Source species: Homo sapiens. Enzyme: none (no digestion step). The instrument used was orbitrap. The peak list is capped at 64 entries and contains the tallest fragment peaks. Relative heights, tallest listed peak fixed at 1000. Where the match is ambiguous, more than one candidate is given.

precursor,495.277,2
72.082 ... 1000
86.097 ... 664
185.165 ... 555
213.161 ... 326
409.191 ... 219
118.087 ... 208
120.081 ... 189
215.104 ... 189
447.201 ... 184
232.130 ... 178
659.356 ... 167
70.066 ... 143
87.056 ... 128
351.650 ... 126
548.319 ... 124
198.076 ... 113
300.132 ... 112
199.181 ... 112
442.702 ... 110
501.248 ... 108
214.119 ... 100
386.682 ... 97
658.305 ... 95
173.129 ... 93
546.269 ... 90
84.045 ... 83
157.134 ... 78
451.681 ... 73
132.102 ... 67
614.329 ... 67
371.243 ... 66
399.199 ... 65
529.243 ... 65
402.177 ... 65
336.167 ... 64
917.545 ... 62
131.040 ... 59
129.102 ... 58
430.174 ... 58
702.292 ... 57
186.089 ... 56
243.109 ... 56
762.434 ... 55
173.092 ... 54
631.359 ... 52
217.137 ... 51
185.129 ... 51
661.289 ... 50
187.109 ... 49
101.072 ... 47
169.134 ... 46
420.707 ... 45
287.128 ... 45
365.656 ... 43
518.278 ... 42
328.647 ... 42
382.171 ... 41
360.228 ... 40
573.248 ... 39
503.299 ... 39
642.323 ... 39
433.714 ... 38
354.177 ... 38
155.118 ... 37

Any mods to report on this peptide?
The answer is no.

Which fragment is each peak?
y1 +V (118.087), y2 +N (232.130), b2 +VL (213.161), b3 +F (360.228), b7 (659.356), y2-H2O (214.119), y2-NH3 (215.104), b7-NH3 (642.323), a2 (185.165), a7 (631.359), internal-GQ (186.089), internal-GGQ (243.109), internal-GGGQ (300.132), internal-GQVN (399.199), V immonium (72.082), Q-NH3 immonium (84.045), L/I immonium (86.097), N immonium (87.056), Q immonium (101.072), F immonium (120.081)

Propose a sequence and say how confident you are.
1) VLFGGGQVNV 99%

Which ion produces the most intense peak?
The ion observed at m/z 72.082 is V immonium. It represents the immonium ion of valine.

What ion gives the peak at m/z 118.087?
m/z 118.087, ion y1, the last residue (V), charge 1+.

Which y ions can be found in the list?
y1 and y2.